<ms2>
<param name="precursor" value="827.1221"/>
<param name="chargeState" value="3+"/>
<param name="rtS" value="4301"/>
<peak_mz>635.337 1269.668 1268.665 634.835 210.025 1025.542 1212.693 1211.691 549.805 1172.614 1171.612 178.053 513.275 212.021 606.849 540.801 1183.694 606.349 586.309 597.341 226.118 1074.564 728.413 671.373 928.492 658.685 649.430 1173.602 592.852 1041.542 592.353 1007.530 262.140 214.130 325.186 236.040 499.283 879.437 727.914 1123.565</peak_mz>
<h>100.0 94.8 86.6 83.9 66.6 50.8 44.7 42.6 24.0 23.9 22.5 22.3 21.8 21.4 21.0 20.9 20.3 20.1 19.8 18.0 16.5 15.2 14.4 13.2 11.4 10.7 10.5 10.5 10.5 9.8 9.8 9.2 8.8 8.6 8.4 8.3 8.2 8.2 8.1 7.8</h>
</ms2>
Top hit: GRPKAPQVYTIPPPKEQMAKDK
Certainty: probable, 90%
Intensity explained: 68%; Cleavages seen: 7 of 21; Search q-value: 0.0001; Precursor neutral mass: 2478.344 Da
Interpreted peaks: b2+ (214.130) | y2+ (262.140) | internal PQV (325.186) | b9++ (499.283) | b10-H2O++ (540.801) | b10++ (549.805) | y10++ (586.309) | b11-H2O++ (597.341) | b11++ (606.349) | b11++ iso1 (606.849) | y11++ (634.835) | y11++ iso1 (635.337) | y16-NH3++ (928.492) | y9+ (1074.564) | y10+ (1171.612) | y10+ iso1 (1172.614) | a11+ (1183.694) | b11+ (1211.691) | b11+ iso1 (1212.693) | y11+ (1268.665) | y11+ iso1 (1269.668)

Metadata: The study covers Homo sapiens and Mus musculus. Digest: trypsin. Recorded on Q Exactive.